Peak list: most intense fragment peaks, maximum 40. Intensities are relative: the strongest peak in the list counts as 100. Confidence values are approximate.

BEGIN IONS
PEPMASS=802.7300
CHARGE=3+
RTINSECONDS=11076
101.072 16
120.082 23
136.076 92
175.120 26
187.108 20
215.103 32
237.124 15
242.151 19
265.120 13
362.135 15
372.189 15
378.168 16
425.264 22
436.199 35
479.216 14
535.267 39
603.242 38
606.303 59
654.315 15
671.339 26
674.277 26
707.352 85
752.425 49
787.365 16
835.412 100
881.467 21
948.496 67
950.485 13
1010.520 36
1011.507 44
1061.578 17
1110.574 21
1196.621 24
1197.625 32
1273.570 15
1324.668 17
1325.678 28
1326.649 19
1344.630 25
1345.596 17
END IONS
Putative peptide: ISGNLDAPEGGFDAILQTAVC[Carbamidomethyl]TR via the M+1 peak
How sure: fairly confident
Theoretical neutral mass: 2404.1693 Da
Share of listed intensity explained: 49%
Bonds covered: 11 of 22
Protein: Integrin beta-4 (ITGB4, P16144)
Organism: Homo sapiens
Measured neutral mass: 2405.168 Da (M+1 peak)
Peak labels: 175.12 -> y1; 436.20 -> y3; 535.27 -> y4; 606.30 -> y5; 707.35 -> y6; 835.41 -> y7; 948.50 -> y8; 1061.58 -> y9; 372.19 -> b4; 671.34 -> b7; 1273.57 -> b13; 654.32 -> b7-17; 242.15 -> internal-LQ; 603.24 -> internal-PEGGFD; 101.07 -> Imm-Q; 120.08 -> Imm-F

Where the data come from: Source species: Homo sapiens. Sample conditions: strain: HMEC; material: cell line. Proteins were subjected to digestion with trypsin. MS2 fragmentation method: HCD.